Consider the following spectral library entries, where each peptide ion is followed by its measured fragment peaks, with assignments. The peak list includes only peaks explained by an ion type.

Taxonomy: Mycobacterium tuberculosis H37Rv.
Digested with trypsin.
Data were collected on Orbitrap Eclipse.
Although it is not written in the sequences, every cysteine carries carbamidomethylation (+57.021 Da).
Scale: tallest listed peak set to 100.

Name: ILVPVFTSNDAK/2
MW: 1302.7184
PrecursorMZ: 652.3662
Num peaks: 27
120.081 5 imm. F
129.102 6 y1-H2O+
130.086 3 y1-NH3+
147.113 5 y1+
169.134 35 internal VP-CO
197.129 23 internal VP
199.181 78 a2+
201.124 10 y2-NH3+
218.150 10 y2+
227.176 91 b2+
310.214 4 internal LVP
316.152 9 y3-NH3+
326.245 4 b3+
344.198 9 internal PVF
418.160 3 internal TSND
445.246 5 internal PVFT
447.221 7 y4+
489.750 22 y9++
534.253 16 y5+
635.301 22 y6+
764.358 4 y7-H2O+
782.370 63 y7+
881.437 20 y8+
960.478 6 y9-H2O+
961.469 8 y9-NH3+
978.490 100 y9+
1077.556 13 y10+
Estimated confidence: 99%

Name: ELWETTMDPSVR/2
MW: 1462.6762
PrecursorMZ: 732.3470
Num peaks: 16
158.092 3 y1-NH3+
159.091 44 imm. W
175.119 20 y1+
185.092 5 internal PS
215.138 15 a2+
243.135 4 b2+
288.135 3 internal WE-CO
316.130 8 internal WE
411.202 5 b3-H2O+
441.246 8 y4-NH3+
458.273 100 y4+
573.300 4 y5+
704.339 9 y6+
805.384 13 y7+
906.436 29 y8+
1035.478 18 y9+
Estimated confidence: 99%

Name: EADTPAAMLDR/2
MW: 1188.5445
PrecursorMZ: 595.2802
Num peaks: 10
173.092 17 a2+
175.119 55 y1+
183.077 14 b2-H2O+
298.105 19 b3-H2O+
387.204 25 y7++
605.309 24 y5+
676.347 23 y6+
773.400 100 y7+
874.447 13 y8+
989.484 18 y9+
Estimated confidence: 99%

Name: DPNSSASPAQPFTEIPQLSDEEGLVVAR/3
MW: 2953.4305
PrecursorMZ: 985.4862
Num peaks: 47
120.081 6 imm. F
169.097 5 internal PA
175.119 13 y1+
185.093 8 a2+
198.124 5 internal QP-CO
201.123 5 internal LS
212.104 7 internal PN
213.087 5 b2+
217.134 21 internal PF-CO
226.119 36 internal QP
231.097 6 internal TE
245.129 13 internal PF
246.157 9 y2+
297.156 17 internal PAQ
299.135 6 a3+
328.167 37 internal PFT-H2O
339.205 10 internal IPQ
345.226 11 y3+
346.178 13 internal PFT
384.188 6 internal SPAQ
414.167 8 b4+
444.295 7 y4+
457.206 11 internal PNSSA
475.222 23 internal PFTE
483.182 5 b5-H2O+
554.223 10 b6-H2O+
572.234 12 b6+
588.306 7 internal PFTEI
614.400 21 y6+
641.256 14 b7-H2O+
649.343 6 y12-H2O++
659.266 29 b7+
698.358 7 y13-NH3++
706.871 10 y13++
743.444 16 y7+
827.359 8 b9+
872.488 32 y8+
937.410 11 b10-H2O+
955.415 42 b10+
987.513 16 y9+
1074.548 47 y10+
1169.614 4 y11-H2O+
1187.630 36 y11+
1298.656 7 y12-NH3+
1315.689 7 y12+
1394.733 5 y13-H2O+
1412.741 100 y13+
Estimated confidence: 99%

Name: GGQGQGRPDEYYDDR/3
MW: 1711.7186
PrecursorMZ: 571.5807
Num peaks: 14
115.050 14 b2+
136.076 61 imm. Y
158.092 20 y1-NH3+
175.119 82 y1+
290.147 85 y2+
405.173 13 y3+
568.240 33 y4+
643.278 52 y10++
707.308 19 y11++
731.301 14 y5+
735.818 100 y12++
791.334 24 y13-NH3++
860.348 18 y6+
1072.424 26 y8+
Estimated confidence: 99%